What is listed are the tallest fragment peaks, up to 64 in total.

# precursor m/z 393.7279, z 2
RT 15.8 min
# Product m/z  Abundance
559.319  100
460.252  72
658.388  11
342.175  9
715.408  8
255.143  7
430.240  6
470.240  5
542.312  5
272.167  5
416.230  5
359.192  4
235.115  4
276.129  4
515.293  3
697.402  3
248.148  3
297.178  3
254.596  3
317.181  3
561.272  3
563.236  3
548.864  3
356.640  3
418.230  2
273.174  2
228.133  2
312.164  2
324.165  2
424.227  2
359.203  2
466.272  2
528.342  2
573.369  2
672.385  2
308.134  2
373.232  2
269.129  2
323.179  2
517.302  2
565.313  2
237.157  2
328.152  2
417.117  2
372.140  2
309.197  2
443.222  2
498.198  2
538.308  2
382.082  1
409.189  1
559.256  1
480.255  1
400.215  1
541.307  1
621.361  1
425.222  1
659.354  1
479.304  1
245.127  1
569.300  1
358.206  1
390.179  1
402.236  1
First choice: AGVVTSPR (confident)
Calculated mass: 785.4396 Da; Bonds covered: 6 of 7; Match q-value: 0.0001; Protein: Glycine--tRNA ligase beta subunit (glyS, A0A0H3C804); Residues: 506-513; Organism: Caulobacter vibrioides; Precursor neutral mass: 785.441 Da
Annotated peaks: {"228.13": "b3", "255.14": "y2-17", "272.17": "y2", "309.20": "b4-18", "342.18": "y3-17", "358.21": "y7^2+", "359.20": "y3", "443.22": "y4-17", "460.25": "y4", "541.31": "y5-18", "559.32": "y5", "658.39": "y6", "697.40": "y7-18", "715.41": "y7"}

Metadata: Organism(s): Caulobacter vibrioides NA1000. Sample details: strain: NA1000; material: whole cells. Cleavage enzyme: trypsin. Recorded on timsTOF Pro.